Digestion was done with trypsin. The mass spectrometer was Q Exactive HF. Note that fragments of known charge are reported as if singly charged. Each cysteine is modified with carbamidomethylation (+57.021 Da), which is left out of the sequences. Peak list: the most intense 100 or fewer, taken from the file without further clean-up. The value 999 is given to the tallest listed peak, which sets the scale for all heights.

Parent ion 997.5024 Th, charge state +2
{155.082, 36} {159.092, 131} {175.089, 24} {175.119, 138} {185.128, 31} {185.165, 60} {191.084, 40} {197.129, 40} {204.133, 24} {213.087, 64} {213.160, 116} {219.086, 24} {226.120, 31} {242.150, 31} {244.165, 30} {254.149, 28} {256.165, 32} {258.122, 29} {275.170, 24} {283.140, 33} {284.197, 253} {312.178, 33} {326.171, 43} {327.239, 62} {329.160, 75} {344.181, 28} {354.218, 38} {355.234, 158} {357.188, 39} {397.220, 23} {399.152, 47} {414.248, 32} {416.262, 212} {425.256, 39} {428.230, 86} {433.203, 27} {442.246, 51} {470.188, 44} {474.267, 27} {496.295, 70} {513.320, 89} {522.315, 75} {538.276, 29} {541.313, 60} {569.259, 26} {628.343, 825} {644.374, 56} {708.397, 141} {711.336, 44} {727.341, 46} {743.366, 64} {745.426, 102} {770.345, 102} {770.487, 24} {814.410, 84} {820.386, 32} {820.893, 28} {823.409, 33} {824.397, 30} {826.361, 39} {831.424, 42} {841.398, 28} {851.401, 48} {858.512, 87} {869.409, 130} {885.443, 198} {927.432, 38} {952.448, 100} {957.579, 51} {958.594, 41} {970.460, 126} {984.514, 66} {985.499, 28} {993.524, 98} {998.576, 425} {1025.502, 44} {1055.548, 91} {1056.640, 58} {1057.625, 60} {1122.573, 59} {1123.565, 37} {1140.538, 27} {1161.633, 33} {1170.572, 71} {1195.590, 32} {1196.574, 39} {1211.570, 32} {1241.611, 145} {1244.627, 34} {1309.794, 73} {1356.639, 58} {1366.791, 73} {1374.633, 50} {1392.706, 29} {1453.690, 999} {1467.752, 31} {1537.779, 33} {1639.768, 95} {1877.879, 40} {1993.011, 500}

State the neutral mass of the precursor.
1992.990 Da. Working: subtract the proton mass 1.00728 from the m/z, then multiply by 2.

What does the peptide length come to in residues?
Residue count: 20.

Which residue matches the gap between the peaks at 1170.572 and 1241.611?
Observed difference: 71.039. Matching residue: alanine (A). Residue mass: 71.037.

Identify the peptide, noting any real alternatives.
VLAAWPDADAVAADPDGALR - secure, 99%

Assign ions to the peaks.
W immonium (159.092); y1 (175.119); internal LA (185.128); a2 (185.165); internal PD (213.087); b2 (213.160); internal AVA (242.150); internal LAA (256.165); internal AW (258.122); b3 (284.197); a4 (327.239); internal AAW (329.160); b4 (355.234); internal PDAD (399.152); y4 (416.262); internal LAAW (442.246); internal PDADA (470.188); a5 (513.320); b5 (541.313); internal PDADAV (569.259); y6 (628.343); y7 (743.366); y8 (814.410); y16(2+) (820.386); y16(2+) M+1 (820.893); y9 (885.443); y10 (984.514); y11 (1055.548); y12 (1170.572); y13 (1241.611); y14 (1356.639); y15 (1453.690); y16 (1639.768)

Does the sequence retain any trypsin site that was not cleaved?
No, none.

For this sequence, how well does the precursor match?
Computed m/z 997.5025, giving -0.1 ppm error.

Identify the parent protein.
Malto-oligosyltrehalose trehalohydrolase (treZ, A0ABY3YVX9), residues 598 to 617.